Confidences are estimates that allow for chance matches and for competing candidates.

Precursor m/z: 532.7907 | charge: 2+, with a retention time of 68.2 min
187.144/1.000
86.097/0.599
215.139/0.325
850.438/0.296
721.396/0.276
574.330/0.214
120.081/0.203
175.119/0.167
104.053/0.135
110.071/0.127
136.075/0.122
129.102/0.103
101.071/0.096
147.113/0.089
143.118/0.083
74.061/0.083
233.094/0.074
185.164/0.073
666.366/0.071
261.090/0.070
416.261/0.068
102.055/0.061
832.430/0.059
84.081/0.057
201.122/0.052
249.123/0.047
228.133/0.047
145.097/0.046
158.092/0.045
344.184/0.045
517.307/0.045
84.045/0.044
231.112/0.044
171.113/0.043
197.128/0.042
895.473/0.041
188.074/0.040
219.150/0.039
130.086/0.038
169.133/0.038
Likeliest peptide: TLEFGTAGLR
Posterior probability: 99%
Also possible: none
Mass error: +0.6 ppm
Measured neutral mass: 1063.567 Da
Order not fixed by the main ion series: T1-L2, A7-L9
Annotated peaks: 187.144 [a2]; 86.097 [immonium L/I]; 215.139 [b2]; 850.438 [y8]; 721.396 [y7]; 574.330 [y6]; 120.081 [immonium F]; 175.119 [y1]; 143.118 [int(GL-CO)]; 74.061 [a1]; 416.261 [y4]; 102.055 [immonium E]; 832.430 [y8-H2O]; 158.092 [y1-NH3]; 344.184 [b3]; 517.307 [y5]; 84.045 [immonium E-H2O]; 171.113 [int(GL)]; 197.128 [b2-H2O]

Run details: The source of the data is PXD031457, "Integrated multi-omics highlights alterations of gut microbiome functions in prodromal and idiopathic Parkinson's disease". Sample conditions: organism: human gut metagenome; material: feces. Proteolytic enzyme: trypsin. Mass spectrometer used: Q Exactive HF.